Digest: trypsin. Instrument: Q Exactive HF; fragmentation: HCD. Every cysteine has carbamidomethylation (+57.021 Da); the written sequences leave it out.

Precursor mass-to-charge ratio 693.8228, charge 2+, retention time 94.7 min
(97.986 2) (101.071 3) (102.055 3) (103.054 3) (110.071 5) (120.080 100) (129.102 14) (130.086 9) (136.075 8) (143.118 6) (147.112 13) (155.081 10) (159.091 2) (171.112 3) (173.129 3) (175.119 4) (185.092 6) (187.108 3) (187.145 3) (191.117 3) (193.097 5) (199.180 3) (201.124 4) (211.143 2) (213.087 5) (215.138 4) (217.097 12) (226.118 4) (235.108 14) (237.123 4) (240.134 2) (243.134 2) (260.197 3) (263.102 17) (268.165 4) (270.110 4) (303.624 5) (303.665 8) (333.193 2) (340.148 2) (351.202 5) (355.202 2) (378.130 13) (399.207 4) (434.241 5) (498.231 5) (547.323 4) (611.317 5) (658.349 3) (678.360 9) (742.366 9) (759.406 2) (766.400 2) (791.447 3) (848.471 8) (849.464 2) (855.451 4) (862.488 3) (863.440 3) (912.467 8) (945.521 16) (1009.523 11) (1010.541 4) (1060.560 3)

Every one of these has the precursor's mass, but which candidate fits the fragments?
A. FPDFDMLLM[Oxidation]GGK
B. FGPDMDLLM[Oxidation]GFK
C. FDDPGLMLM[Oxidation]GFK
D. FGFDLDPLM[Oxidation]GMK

C = FDDPGLMLM[Oxidation]GFK. Matched b and y fragment ions: 1 for A, 4 for B, 10 for C and 1 for D.

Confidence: confident
Peaks accounted for: 147.11 y1, 351.20 y3, 498.23 y4, 611.32 y5, 742.37 y6, 855.45 y7, 912.47 y8, 1009.52 y9, 263.10 b2, 378.13 b3, 129.10 y1-18, 130.09 y1-17, 333.19 y3-18, 434.24 y4-64, 547.32 y5-64, 678.36 y6-64, 791.45 y7-64, 848.47 y8-64, 945.52 y9-64, 235.11 a2, 143.12 int GL-28, 155.08 int PG, 171.11 int GL, 185.09 int DP-28, 213.09 int DP, 268.17 int PGL, 270.11 int DPG, 399.21 int PGLM, 120.08 imm F